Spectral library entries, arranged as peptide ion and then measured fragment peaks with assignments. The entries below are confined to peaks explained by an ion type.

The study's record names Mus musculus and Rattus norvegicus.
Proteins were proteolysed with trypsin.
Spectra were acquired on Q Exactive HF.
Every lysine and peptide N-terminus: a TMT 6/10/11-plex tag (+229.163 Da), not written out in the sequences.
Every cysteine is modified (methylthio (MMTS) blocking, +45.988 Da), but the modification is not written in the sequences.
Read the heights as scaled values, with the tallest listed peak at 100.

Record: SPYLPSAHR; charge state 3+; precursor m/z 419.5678
110.071 (64.7) [immonium H]
112.086 (11.2) [immonium R-NH3]
136.075 (27.5) [immonium Y]
158.092 (28.7) [y1-NH3]
175.118 (71.3) [y1]
209.102 (10.2) [AH internal]
230.169 (100.0) [intact tag]
284.152 (15.7) [y5^2+]
289.205 (24.6) [a1]
295.150 (9.9) [y2-NH3]
317.200 (78.1) [b1]
383.213 (11.8) [y3]
386.258 (6.3) [a2]
393.188 (6.2) [PSAH internal]
414.252 (6.0) [b2]
470.245 (38.4) [y4]
549.285 (6.1) [y5-H2O]
549.321 (43.0) [a3]
567.296 (78.3) [y5]
577.315 (97.7) [b3]
662.405 (14.6) [a4]
690.399 (15.2) [b4]
Estimated probability: 99%